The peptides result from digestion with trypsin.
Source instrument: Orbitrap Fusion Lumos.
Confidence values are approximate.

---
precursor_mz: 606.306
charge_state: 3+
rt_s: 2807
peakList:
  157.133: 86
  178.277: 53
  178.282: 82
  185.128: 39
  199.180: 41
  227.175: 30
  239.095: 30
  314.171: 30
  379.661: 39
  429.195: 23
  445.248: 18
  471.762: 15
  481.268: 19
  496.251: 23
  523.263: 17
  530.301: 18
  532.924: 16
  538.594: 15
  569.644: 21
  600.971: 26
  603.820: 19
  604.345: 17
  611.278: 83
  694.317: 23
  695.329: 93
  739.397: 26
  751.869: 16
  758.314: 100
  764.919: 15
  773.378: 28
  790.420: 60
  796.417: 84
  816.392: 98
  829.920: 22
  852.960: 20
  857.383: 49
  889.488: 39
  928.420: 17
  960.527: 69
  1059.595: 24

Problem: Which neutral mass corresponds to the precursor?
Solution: Using (m/z − 1.00728) × 3, the mass is 1815.896 Da.

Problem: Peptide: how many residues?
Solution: It contains 18 residues.

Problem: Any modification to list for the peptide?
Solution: Yes, specifically oxidation on M13.

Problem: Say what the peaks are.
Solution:
* 496.251 = y4
* 611.278 = y5
* 758.314 = y6
* 379.661 = y6++
* 857.383 = y7
* 429.195 = y7++
* 928.420 = y8
* 773.378 = y15++
* 829.920 = y16++
* 523.263 = b6
* 790.420 = b9
* 889.488 = b10
* 445.248 = b10++
* 960.527 = b11
* 1059.595 = b12
* 530.301 = b12++
* 603.820 = b13++
* 694.317 = y6-CH4SO
* 471.762 = b11-H2O++

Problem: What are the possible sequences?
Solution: GTIGGHPAVVAVM(ox)DSSFR
Conf.: 99%

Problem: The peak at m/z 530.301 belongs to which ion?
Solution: At m/z 530.301 the ion is b12++, which denotes the first 12 residues (GTIGGHPAVVAV), charge 2+.